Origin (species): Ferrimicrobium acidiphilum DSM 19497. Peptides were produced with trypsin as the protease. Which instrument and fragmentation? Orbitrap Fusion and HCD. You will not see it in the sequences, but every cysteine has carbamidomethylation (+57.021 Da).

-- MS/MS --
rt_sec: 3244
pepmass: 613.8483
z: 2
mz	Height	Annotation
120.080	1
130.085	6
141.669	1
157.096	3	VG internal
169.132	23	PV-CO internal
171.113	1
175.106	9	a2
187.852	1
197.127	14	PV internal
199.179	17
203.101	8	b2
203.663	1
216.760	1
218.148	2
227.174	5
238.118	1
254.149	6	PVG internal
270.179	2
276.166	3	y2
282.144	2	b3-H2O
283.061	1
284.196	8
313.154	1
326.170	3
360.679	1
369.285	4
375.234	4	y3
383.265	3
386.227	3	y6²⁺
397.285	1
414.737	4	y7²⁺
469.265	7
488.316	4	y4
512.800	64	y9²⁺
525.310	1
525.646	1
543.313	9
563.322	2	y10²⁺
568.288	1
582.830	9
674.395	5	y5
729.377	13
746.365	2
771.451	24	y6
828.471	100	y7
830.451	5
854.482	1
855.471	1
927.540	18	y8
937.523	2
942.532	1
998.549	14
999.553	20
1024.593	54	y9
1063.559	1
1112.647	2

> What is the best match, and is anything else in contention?
TTPVGPWLVTR
Estimated probability: 99%
Alternatives: none found
Apparently also in the isolation window: LIGLVGEPLDAK (2+, m/z 612.86): 218.15 y2, 227.17 b2, 284.20 b3, 543.31 y5, 729.38 y7, 998.55 y10